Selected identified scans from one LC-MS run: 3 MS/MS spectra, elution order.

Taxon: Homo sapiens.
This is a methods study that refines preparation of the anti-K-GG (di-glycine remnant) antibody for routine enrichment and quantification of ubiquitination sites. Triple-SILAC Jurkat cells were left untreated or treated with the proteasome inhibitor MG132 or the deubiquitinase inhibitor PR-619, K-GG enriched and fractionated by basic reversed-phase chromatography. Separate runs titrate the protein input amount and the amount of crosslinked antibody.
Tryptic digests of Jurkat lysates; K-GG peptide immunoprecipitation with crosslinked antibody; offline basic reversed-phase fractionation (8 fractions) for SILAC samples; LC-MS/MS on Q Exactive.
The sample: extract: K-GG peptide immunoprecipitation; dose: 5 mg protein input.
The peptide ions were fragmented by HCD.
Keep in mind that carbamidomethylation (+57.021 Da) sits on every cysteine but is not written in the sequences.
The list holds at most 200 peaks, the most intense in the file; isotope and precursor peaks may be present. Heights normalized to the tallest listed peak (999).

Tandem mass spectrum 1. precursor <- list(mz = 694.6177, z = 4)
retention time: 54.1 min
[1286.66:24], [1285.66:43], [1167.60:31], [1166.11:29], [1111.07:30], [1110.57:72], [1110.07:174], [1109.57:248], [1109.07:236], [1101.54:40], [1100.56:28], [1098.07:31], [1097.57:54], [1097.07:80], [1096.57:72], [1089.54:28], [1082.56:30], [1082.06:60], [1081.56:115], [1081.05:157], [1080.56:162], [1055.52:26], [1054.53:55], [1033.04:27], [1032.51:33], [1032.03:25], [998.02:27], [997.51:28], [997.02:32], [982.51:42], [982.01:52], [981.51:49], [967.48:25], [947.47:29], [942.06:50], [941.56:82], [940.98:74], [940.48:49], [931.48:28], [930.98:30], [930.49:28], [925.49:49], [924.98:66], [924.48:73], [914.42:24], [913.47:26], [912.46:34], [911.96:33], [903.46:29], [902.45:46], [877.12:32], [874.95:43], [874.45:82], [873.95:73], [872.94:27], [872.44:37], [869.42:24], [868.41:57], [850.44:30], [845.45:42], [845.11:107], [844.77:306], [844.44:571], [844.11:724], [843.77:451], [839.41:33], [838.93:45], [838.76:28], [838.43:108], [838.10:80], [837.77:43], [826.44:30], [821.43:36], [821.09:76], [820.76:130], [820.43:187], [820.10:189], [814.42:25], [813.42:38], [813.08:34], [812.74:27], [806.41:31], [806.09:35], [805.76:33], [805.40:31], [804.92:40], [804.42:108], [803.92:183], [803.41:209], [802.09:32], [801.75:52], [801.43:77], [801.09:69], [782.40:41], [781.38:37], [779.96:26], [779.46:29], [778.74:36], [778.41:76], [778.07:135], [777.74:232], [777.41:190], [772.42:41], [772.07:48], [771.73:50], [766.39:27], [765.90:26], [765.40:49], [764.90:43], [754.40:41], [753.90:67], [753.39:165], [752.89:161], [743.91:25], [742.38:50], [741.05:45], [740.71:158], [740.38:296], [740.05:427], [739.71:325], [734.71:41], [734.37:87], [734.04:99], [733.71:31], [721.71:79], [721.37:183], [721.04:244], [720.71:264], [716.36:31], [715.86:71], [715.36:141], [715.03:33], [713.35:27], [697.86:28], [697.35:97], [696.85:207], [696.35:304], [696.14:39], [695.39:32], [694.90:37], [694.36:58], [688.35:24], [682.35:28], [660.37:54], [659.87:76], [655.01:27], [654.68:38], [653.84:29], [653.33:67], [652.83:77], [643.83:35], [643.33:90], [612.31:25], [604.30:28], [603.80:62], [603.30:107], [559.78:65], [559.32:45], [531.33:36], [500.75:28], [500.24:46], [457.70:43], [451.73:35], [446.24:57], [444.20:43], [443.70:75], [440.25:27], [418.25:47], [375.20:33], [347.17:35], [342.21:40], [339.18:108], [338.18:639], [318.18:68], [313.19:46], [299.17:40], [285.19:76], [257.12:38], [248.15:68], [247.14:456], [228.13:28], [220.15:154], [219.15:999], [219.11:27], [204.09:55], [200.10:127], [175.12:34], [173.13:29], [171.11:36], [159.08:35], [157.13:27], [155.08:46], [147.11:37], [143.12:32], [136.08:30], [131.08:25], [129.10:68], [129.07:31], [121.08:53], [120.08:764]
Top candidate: FVAGALGPTNKTLSVSPSVERPDYRN, probable
PTMs: none | Chemical formula: C122H195N35O39 | Error: +2.4 ppm | Backbone bonds with an ion: 10 of 25
Fragment matches: 924.48 (y16++), 981.51 (y17++), 654.68 (y17+++), 1032.03 (y18++), 1080.56 (y19++), 720.71 (y19+++), 1109.07 (y20++), 739.71 (y20+++), 777.41 (y21+++), 801.09 (y22+++), 820.10 (y23+++), 843.77 (y24+++), 247.14 (b2), 318.18 (b3), 375.20 (b4), 446.24 (b5), 559.32 (b6), 772.42 (b16++), 1100.56 (y20-NH3++), 219.15 (a2), 418.25 (a5), 531.33 (a6), 129.07 (internal AG), 143.12 (internal VA-CO), 155.08 (internal GP), 171.11 (internal VA), 200.10 (internal AGA), 228.13 (internal VAG), 299.17 (internal VAGA), 313.19 (internal AGAL), 120.08 (Imm-F), 136.08 (Imm-Y), 121.08 (Imm-F isotope), 220.15 (a2 isotope), 248.15 (b2 isotope), 655.01 (y17+++ isotope), 721.04 (y19+++ isotope), 721.37 (y19+++ 2nd isotope), 721.71 (y19+++ 3rd isotope), 740.05 (y20+++ isotope), 740.38 (y20+++ 2nd isotope), 740.71 (y20+++ 3rd isotope), 777.74 (y21+++ isotope), 778.07 (y21+++ 2nd isotope), 778.41 (y21+++ 3rd isotope), 801.43 (y22+++ isotope), 820.43 (y23+++ isotope), 820.76 (y23+++ 2nd isotope), 821.09 (y23+++ 3rd isotope), 844.11 (y24+++ isotope), 844.44 (y24+++ 2nd isotope), 844.77 (y24+++ 3rd isotope), 924.98 (y16++ isotope), 925.49 (y16++ 2nd isotope), 982.01 (y17++ isotope), 982.51 (y17++ 2nd isotope), 1081.05 (y19++ isotope), 1081.56 (y19++ 2nd isotope), 1082.06 (y19++ 3rd isotope), 1109.57 (y20++ isotope), 1110.07 (y20++ 2nd isotope), 1110.57 (y20++ 3rd isotope)

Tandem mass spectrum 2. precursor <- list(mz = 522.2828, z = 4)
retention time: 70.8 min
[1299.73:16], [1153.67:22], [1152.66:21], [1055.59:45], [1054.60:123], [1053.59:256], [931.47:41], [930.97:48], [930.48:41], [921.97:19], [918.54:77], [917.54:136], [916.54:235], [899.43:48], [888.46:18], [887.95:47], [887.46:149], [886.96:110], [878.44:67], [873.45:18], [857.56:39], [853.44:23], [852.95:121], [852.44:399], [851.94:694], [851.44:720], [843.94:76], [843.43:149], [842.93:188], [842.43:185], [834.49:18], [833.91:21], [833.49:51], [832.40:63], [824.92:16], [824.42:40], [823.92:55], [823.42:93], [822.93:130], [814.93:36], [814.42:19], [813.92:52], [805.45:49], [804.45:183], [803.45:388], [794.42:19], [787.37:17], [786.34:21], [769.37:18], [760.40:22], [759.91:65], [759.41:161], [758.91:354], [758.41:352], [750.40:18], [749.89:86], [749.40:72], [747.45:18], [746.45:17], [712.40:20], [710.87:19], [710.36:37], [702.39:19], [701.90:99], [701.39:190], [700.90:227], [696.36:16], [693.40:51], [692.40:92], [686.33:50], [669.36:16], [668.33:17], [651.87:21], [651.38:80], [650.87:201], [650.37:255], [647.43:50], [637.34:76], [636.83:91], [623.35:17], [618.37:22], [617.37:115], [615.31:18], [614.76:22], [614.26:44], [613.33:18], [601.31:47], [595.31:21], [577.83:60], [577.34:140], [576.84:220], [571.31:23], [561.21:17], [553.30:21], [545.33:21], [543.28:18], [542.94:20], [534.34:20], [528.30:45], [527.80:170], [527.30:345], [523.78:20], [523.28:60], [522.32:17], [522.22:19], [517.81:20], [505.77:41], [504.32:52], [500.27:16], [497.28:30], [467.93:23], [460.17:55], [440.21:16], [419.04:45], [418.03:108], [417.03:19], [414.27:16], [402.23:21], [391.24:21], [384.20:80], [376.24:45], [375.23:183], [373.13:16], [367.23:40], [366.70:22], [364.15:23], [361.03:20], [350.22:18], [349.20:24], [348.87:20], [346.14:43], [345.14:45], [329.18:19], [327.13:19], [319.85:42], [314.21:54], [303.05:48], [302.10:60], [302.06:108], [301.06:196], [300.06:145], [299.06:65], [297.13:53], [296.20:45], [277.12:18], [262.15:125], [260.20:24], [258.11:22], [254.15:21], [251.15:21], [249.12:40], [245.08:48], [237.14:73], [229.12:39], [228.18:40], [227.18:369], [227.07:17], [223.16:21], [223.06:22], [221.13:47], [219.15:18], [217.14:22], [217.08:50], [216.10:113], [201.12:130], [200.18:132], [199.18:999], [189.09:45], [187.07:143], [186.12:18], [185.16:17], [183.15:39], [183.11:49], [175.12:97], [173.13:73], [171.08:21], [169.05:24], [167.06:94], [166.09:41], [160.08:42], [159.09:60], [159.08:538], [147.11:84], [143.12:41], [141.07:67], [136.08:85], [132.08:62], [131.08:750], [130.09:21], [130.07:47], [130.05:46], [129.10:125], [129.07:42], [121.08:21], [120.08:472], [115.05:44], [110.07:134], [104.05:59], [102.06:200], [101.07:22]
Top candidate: LLSAGEDTFVHIWKLSRN, confident
PTMs: none | Chemical formula: C95H148N26O27 | Error: +0.7 ppm | Backbone bonds with an ion: 12 of 17
Fragment matches: 617.37 (y5), 803.45 (y6), 402.23 (y6++), 916.54 (y7), 1053.59 (y8), 527.30 (y8++), 1152.66 (y9), 576.84 (y9++), 1299.73 (y10), 650.37 (y10++), 700.90 (y11++), 758.41 (y12++), 822.93 (y13++), 851.44 (y14++), 886.96 (y15++), 930.48 (y16++), 227.18 (b2), 314.21 (b3), 571.31 (b6), 686.33 (b7), 115.05 (y1-H2O), 749.40 (y12-H2O++), 749.89 (y12-NH3++), 813.92 (y13-H2O++), 842.43 (y14-H2O++), 878.44 (y15-NH3++), 921.97 (y16-NH3++), 296.20 (b3-H2O), 367.23 (b4-H2O), 553.30 (b6-H2O), 668.33 (b7-H2O), 769.37 (b8-H2O), 199.18 (a2), 101.07 (internal AG-CO), 129.07 (internal AG), 131.08 (internal SA-CO), 141.07 (internal SA-H2O), 159.08 (internal SA), 173.13 (internal LS-CO), 183.11 (internal LS-H2O), 187.07 (internal GE), 189.09 (internal DT-CO), 201.12 (internal LS), 216.10 (internal SAG), 217.08 (internal DT), 221.13 (internal TF-CO), 223.16 (internal HI-CO), 227.07 (internal ED-H2O), 237.14 (internal VH), 245.08 (internal ED), 249.12 (internal TF), 251.15 (internal HI), 258.11 (internal AGE), 302.10 (internal GED), 329.18 (internal LSAG), 345.14 (internal SAGE), 346.14 (internal DTF-H2O), 350.22 (internal VHI), 364.15 (internal DTF), 373.13 (internal AGED), 384.20 (internal FVH), 102.06 (Imm-E), 110.07 (Imm-H), 120.08 (Imm-F), 159.09 (Imm-W), 121.08 (Imm-F isotope), 132.08 (internal SA-CO isotope), 160.08 (internal SA isotope), 200.18 (a2 isotope), 228.18 (b2 isotope), 527.80 (y8++ isotope), 528.30 (y8++ 2nd isotope), 577.34 (y9++ isotope), 577.83 (y9++ 2nd isotope), 618.37 (y5 isotope), 650.87 (y10++ isotope), 651.38 (y10++ 2nd isotope), 701.39 (y11++ isotope), 701.90 (y11++ 2nd isotope), 702.39 (y11++ 3rd isotope), 750.40 (y12-NH3++ isotope), 758.91 (y12++ isotope), 759.41 (y12++ 2nd isotope), 759.91 (y12++ 3rd isotope), 804.45 (y6 isotope), 805.45 (y6 2nd isotope), 814.42 (y13-H2O++ isotope), 814.93 (y13-H2O++ 2nd isotope), 823.42 (y13++ isotope), 823.92 (y13++ 2nd isotope), 824.42 (y13++ 3rd isotope), 842.93 (y14-H2O++ isotope), 843.43 (y14-H2O++ 2nd isotope), 843.94 (y14-H2O++ 3rd isotope), 851.94 (y14++ isotope), 852.44 (y14++ 2nd isotope), 852.95 (y14++ 3rd isotope), 887.46 (y15++ isotope), 887.95 (y15++ 2nd isotope), 888.46 (y15++ 3rd isotope), 917.54 (y7 isotope), 918.54 (y7 2nd isotope), 1054.60 (y8 isotope)

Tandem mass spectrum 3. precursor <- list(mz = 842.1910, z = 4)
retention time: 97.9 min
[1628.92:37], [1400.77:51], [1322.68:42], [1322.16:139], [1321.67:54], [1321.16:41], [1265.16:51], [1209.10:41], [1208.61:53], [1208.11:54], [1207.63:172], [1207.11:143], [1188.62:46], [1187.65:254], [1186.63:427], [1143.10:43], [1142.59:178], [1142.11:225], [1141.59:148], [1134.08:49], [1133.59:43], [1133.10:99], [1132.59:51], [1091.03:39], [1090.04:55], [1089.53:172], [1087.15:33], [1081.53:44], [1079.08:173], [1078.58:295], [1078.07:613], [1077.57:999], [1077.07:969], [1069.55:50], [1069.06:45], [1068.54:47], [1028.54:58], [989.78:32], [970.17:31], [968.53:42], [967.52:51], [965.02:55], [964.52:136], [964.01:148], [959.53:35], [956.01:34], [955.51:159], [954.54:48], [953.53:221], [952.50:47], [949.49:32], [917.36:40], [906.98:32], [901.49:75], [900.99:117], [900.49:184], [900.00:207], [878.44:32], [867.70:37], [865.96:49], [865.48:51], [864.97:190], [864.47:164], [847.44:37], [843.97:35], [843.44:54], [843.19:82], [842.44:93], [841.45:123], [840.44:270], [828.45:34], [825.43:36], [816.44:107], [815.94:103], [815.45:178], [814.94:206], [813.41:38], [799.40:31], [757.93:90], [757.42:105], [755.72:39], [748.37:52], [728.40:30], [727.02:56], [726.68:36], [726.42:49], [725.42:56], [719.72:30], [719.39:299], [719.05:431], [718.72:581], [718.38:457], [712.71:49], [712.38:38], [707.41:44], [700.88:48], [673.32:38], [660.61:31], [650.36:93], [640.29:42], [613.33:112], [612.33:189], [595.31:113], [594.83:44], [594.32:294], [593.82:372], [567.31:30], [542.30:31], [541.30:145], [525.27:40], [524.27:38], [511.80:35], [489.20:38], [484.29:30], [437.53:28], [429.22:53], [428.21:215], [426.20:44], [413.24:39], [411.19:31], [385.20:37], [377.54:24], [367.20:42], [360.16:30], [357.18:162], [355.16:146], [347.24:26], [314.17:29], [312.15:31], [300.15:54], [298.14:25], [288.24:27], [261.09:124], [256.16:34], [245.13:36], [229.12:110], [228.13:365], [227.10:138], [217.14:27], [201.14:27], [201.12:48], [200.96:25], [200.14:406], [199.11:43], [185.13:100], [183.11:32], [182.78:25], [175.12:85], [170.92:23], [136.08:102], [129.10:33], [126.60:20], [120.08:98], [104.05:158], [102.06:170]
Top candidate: NLEALALDLMEPEQAVDLTLPKVEAMN[Deamidated]KRL, probable
PTMs: deamidation on N27 | Chemical formula: C147H249N37O48S2 | Error: -8.1 ppm | Backbone bonds with an ion: 20 of 29
Fragment matches: 367.20 (y6++), 245.13 (y6+++), 1186.63 (y10), 593.82 (y10++), 650.36 (y11++), 1400.77 (y12), 700.88 (y12++), 757.42 (y13++), 1628.92 (y14), 814.94 (y14++), 864.47 (y15++), 900.00 (y16++), 964.01 (y17++), 1028.54 (y18++), 1077.07 (y19++), 718.38 (y19+++), 1141.59 (y20++), 1207.11 (y21++), 1321.16 (y23++), 228.13 (b2), 357.18 (b3), 428.21 (b4), 541.30 (b5), 612.33 (b6), 725.42 (b7), 840.44 (b8), 953.53 (b9), 955.51 (y17-NH3++), 1068.54 (y19-NH3++), 1132.59 (y20-H2O++), 1133.10 (y20-NH3++), 411.19 (b4-NH3), 524.27 (b5-NH3), 595.31 (b6-NH3), 707.41 (b7-H2O), 200.14 (a2), 185.13 (internal AL), 201.12 (internal LD-CO), 227.10 (internal EP), 229.12 (internal LD), 256.16 (internal ALA), 300.15 (internal ALD), 360.16 (internal DLM), 385.20 (internal EALA), 426.20 (internal PEQA), 104.05 (Imm-M), 201.14 (a2 isotope), 429.22 (b4 isotope), 542.30 (b5 isotope), 594.32 (y10++ isotope), 594.83 (y10++ 2nd isotope), 613.33 (b6 isotope), 718.72 (y19+++ isotope), 719.05 (y19+++ 2nd isotope), 719.39 (y19+++ 3rd isotope), 726.42 (b7 isotope), 757.93 (y13++ isotope), 815.45 (y14++ isotope), 841.45 (b8 isotope), 842.44 (b8 2nd isotope), 843.44 (b8 3rd isotope), 864.97 (y15++ isotope), 865.48 (y15++ 2nd isotope), 900.49 (y16++ isotope), 900.99 (y16++ 2nd isotope), 901.49 (y16++ 3rd isotope), 954.54 (b9 isotope), 956.01 (y17-NH3++ isotope), 1077.57 (y19++ isotope), 1078.07 (y19++ 2nd isotope), 1078.58 (y19++ 3rd isotope), 1321.67 (y23++ isotope), 1322.16 (y23++ 2nd isotope)